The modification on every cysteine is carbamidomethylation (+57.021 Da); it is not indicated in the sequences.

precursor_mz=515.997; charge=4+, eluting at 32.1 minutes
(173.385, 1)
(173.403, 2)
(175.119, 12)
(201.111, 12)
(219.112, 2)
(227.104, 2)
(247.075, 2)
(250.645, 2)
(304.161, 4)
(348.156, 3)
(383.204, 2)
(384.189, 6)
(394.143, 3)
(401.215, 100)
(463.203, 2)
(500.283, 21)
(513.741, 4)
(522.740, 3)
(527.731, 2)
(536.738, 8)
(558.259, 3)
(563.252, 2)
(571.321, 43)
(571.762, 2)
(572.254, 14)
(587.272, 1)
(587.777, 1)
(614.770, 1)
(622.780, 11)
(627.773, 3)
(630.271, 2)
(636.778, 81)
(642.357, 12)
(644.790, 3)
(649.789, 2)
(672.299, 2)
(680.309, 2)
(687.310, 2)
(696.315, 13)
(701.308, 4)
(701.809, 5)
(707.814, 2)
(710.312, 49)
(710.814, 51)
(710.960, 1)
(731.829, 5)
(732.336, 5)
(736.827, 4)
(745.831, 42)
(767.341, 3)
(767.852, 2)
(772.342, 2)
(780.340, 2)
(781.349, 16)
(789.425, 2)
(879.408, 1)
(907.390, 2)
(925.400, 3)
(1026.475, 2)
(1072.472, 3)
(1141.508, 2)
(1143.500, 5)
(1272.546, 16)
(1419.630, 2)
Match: MDFVHHGTFAEFAAVPER - 0.99
Modified residues: none
Share of listed intensity explained: 87%
Bond coverage: 13 of 17
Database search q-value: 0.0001
Protein's organism: Ferrimicrobium acidiphilum
Order not shown by the fragments: M1-D2, V4-H5, H6-T8
Peaks accounted for: {"401.215": "y3", "636.778": "b11^2", "710.814": "b12^2 13C", "710.312": "b12^2", "571.321": "y5", "745.831": "b13^2", "500.283": "y4", "1272.546": "b11", "781.349": "b14^2", "572.254": "b10^2", "201.111": "y3^2", "175.119": "y1", "642.357": "y6", "536.738": "b9^2", "384.189": "y3-NH3", "1143.500": "b10", "701.809": "b12-H2O^2 13C", "701.308": "b12-H2O^2", "736.827": "b13-H2O^2", "304.161": "y2", "1072.472": "b9", "925.400": "b8", "627.773": "b11-H2O^2", "394.143": "b3", "348.156": "FAE internal", "527.731": "b9-H2O^2", "219.112": "FA internal", "789.425": "y7", "563.252": "b10-H2O^2", "383.204": "y3-H2O", "250.645": "y4^2", "772.342": "b14-H2O^2", "463.203": "b8^2", "630.271": "b5", "247.075": "b2", "227.104": "PE internal", "907.390": "b8-H2O", "879.408": "b16^2"}

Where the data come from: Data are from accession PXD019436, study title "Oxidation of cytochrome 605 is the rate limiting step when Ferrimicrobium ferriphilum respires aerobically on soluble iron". The biological source of the sample is Ferrimicrobium acidiphilum DSM 19497. Peptides were generated by digestion with trypsin. Acquisition: HCD on Orbitrap Fusion.